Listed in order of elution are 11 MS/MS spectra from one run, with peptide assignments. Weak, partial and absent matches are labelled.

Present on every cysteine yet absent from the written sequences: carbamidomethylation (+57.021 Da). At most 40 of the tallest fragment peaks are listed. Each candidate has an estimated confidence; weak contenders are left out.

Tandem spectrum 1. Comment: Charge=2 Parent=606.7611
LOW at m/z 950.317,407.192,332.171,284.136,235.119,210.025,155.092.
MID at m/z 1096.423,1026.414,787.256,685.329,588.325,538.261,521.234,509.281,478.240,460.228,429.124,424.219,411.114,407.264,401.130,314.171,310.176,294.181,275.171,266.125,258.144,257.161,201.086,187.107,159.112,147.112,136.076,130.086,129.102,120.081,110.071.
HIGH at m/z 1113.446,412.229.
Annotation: 120.08 is immonium F | 129.10 is y1-H2O | 130.09 is y1-NH3 | 136.08 is immonium Y | 147.11 is y1 | 159.11 is a2 | 187.11 is b2 | 310.18 is y2 | 407.19 is y3-NH3 | 424.22 is y3 | 429.12 is int SD[Dehydrated]DE | 521.23 is y4-NH3 | 538.26 is y4 | 685.33 is y5 | 1026.41 is y8 | 1096.42 is y9-NH3 | 1113.45 is y9
Interpretation: VSD[Dehydrated]DEFNNYK (confidence 35%) or VSDD[Dehydrated]EFNNYK (confidence 25%) or VSDDE[Dehydrated]FNNYK (confidence 25%)
Too few site-determining ions to place the modification firmly.
Measured neutral mass: 1211.508 Da

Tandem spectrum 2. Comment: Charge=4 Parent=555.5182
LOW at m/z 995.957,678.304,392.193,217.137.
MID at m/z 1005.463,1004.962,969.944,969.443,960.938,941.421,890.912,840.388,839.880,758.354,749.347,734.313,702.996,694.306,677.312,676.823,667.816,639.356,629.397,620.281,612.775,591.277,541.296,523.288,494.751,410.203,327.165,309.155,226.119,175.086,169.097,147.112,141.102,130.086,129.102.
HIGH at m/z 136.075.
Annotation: 129.10 is y1-H2O | 130.09 is y1-NH3 | 136.08 is immonium Y | 141.10 is int PA-CO | 147.11 is y1 | 169.10 is int PA | 226.12 is int PAG | 327.17 is int PAGT | 523.29 is b6-H2O | 541.30 is b6 | 591.28 is int PAGTTY | 620.28 is y10(2+) | 639.36 is y5 | 667.82 is y11-H2O(2+) | 676.82 is y11(2+) | 749.35 is y12-H2O(2+) | 758.35 is y12(2+) | 839.88 is y13(2+) | 840.39 is y13(2+) iso1 | 960.94 is y16-NH3(2+) | 969.44 is y16(2+) | 969.94 is y16(2+) iso1 | 995.96 is y17-H2O(2+) | 1004.96 is y17(2+) | 1005.46 is y17(2+) iso1
Interpretation: IPAGTTYYLVNPHDHQNLK + a calcium ion in place of two protons (+37.947 Da) (site open) (confidence 40%)
Measured neutral mass: 2218.044 Da

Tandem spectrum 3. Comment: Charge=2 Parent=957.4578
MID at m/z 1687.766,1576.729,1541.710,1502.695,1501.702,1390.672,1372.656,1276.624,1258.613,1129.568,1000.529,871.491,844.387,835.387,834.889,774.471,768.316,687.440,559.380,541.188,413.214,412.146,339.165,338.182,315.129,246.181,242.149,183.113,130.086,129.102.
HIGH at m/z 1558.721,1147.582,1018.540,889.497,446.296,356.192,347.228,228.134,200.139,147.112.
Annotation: nothing assigned
Interpretation: unidentified
Measured neutral mass: 1912.901 Da

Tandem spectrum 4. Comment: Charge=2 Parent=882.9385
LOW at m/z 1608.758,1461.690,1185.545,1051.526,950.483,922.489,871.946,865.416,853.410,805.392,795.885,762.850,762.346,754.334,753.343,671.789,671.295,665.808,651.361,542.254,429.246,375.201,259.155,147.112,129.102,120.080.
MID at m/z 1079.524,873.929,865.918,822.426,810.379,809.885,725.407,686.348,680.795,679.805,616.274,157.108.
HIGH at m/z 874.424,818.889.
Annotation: 120.08 is immonium F | 129.10 is y1-H2O | 147.11 is y1 | 651.36 is b5 | 671.30 is b11-NH3(2+) | 679.81 is b11(2+) | 686.35 is y5 | 753.34 is b12(2+) | 795.89 is y13-H2O(2+) | 805.39 is b7-NH3 | 809.89 is b13(2+) | 822.43 is b7 | 873.93 is precursor-H2O(2+) | 874.42 is precursor-NH3(2+) | 922.49 is a8 | 950.48 is b8 | 1051.53 is a9 | 1079.52 is b9 | 1185.55 is y10 | 1461.69 is y12 | 1608.76 is y13
Interpretation: RFYLAGNQEQEFLK, carrying a sodium ion in place of a proton (+21.982 Da) at an undetermined site (confidence 90%)
Measured neutral mass: 1763.862 Da

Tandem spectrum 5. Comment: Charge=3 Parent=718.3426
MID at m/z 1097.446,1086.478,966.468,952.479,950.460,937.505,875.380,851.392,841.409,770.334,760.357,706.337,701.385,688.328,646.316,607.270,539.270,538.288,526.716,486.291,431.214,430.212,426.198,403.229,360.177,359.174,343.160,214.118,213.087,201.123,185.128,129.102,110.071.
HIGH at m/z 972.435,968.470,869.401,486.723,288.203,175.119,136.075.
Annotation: 136.08 is immonium Y | 175.12 is y1 | 213.09 is int PD | 214.12 is int VN | 288.20 is y2 | 343.16 is int PSGT | 403.23 is y3 | 426.20 is int YYV | 486.72 is y8(2+) | 607.27 is int PSGTTY | 646.32 is y5 | 688.33 is b7-H2O | 706.34 is b7 | 760.36 is y6 | 841.41 is a8 | 851.39 is b8-H2O | 869.40 is b8 | 875.38 is y7 | 950.46 is b9-H2O | 968.47 is b9 | 972.44 is y8 | 1086.48 is y9
Interpretation: VPSGTTYYVVNPDNNEN[Deamidated]LR (confidence 98%)
Mods: deamidation on N17
Calculated mass: 2152.0073 Da
Error: -0.6 ppm
Measured neutral mass: 2152.006 Da
Order taken from the database: V1-Y7, N15-E16

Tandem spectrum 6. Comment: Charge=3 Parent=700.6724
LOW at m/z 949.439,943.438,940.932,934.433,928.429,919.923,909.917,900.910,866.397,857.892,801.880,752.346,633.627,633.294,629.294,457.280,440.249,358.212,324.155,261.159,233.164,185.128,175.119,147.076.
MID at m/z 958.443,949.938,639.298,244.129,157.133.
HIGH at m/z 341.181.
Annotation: nothing assigned
Interpretation: no confident match
Measured neutral mass: 2098.995 Da

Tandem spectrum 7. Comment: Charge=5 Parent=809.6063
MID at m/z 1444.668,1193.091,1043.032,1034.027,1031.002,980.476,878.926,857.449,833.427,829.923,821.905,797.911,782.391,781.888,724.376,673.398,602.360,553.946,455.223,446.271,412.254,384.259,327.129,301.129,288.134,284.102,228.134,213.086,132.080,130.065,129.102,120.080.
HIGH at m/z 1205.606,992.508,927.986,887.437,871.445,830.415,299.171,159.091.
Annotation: 120.08 is immonium F | 159.09 is immonium W | 213.09 is int PD | 228.13 is b2 | 288.13 is int TW | 299.17 is b3 | 301.13 is int WN | 327.13 is int PDN | 384.26 is a4 | 412.25 is b4 | 446.27 is y4 | 455.22 is int KPDN | 553.95 is y15(3+) | 602.36 is y6 | 673.40 is y7 | 724.38 is y13(2+) | 781.89 is y14(2+) | 782.39 is y14(2+) iso1 | 797.91 is b15(2+) | 821.91 is y15-NH3(2+) | 830.42 is y15(2+) | 833.43 is y8 | 871.45 is b16(2+) | 878.93 is y16-NH3(2+) | 887.44 is y16(2+) | 927.99 is b17(2+) | 980.48 is y17(2+) | 992.51 is b18(2+) | 1031.00 is y18(2+) | 1034.03 is b19-H2O(2+) | 1043.03 is b19(2+) | 1193.09 is b21(2+) | 1205.61 is y11
Interpretation: LNALKPDNRIESEGGFIETWNPN[Deamidated]NKPFQCAGVALSR (confidence 80%) or LNALKPDNRIESEGGFIETWNPNN[Deamidated]KPFQCAGVALSR (confidence 10%)
Too few site-determining ions to place the modification firmly.
Measured neutral mass: 4042.995 Da

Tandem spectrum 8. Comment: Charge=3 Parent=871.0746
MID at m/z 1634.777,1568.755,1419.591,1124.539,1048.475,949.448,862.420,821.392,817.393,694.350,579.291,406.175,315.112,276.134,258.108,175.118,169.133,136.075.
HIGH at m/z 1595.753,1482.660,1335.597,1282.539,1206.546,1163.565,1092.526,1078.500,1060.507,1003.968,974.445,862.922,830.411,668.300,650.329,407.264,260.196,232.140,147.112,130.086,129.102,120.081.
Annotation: nothing assigned
Interpretation: unidentified
Measured neutral mass: 2610.202 Da

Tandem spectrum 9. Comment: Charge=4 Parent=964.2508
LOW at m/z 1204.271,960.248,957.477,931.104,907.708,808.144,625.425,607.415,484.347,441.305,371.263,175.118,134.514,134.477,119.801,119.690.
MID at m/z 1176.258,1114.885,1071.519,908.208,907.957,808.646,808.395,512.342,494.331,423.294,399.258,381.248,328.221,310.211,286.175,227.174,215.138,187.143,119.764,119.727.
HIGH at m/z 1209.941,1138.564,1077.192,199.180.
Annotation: 175.12 is y1 | 187.14 is int IT-CO | 199.18 is a2 | 215.14 is int IT | 227.17 is b2 | 286.18 is int TLA | 310.21 is b3-H2O | 328.22 is b3 | 381.25 is int AIPV | 399.26 is int ITLA | 423.29 is b4-H2O | 441.31 is b4 | 484.35 is a5 | 494.33 is b5-H2O | 512.34 is b5 | 607.42 is b6-H2O | 625.43 is b6 | 907.71 is y32(4+) | 907.96 is y32(4+) iso1 | 908.21 is y32(4+) iso2 | 931.10 is y24(3+) | 957.48 is y8 | 1077.19 is y28(3+) | 1114.89 is y29(3+) | 1138.56 is y30(3+) | 1176.26 is y31(3+) | 1209.94 is y32(3+)
Interpretation: LITLAIPVNKPGRFESFFLSSTEAQQSYLQGFSR, carrying a sodium ion in place of a proton (+21.982 Da) at an undetermined site (confidence 40%)
Measured neutral mass: 3852.974 Da

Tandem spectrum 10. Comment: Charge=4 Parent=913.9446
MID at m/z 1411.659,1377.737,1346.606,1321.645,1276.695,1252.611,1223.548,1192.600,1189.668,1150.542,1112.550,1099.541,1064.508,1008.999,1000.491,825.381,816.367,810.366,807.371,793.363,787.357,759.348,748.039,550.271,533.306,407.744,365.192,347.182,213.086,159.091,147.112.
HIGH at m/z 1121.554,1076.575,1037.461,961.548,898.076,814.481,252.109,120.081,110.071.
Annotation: nothing assigned
Interpretation: no reliable match
Measured neutral mass: 3651.749 Da

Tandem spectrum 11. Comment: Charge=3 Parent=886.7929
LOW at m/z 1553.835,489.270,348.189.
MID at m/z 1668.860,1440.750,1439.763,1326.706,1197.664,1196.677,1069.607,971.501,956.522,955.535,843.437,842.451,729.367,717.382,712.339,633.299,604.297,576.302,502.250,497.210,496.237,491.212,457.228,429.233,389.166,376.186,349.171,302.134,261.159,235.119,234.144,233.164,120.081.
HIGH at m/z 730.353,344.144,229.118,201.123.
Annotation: 120.08 is immonium F | 201.12 is a2 | 229.12 is b2 | 233.16 is int IF-CO | 234.14 is y2 | 235.12 is int PH | 261.16 is int IF | 302.13 is int SVD | 344.14 is b3 | 349.17 is y3 | 376.19 is int DIF | 389.17 is int SSVD | 429.23 is a4 | 457.23 is b4 | 489.27 is int LDIF | 496.24 is y4 | 576.30 is a5 | 604.30 is b5 | 633.30 is y5 | 712.34 is y6-H2O | 717.38 is b6 | 730.35 is y6 | 843.44 is y7 | 956.52 is y8 | 971.50 is y18(2+) | 1069.61 is y9 | 1197.66 is y11 | 1326.71 is y12 | 1440.75 is y13 | 1553.84 is y14 | 1668.86 is y15
Interpretation: DLDIFLSSVDINEGALLLPHFN[Deamidated]SK (confidence 95%)
Mods: deamidation on N22
Calculated mass: 2657.3588 Da
Error: -0.7 ppm
Measured neutral mass: 2657.357 Da
Order taken from the database: D1-L2, S7-V9, G14-A15, S23-K24

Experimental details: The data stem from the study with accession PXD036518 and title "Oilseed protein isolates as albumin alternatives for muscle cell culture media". Conditions of this sample: organism: Glycine max; material: soybean protein isolate; extract: alkaline extraction, acid precipitation, soluble at pH 7.2, ultrafiltration 3 kDa. Enzyme used for proteolysis: trypsin. Note that the data were acquired on Orbitrap Exploris 480 with HCD fragmentation.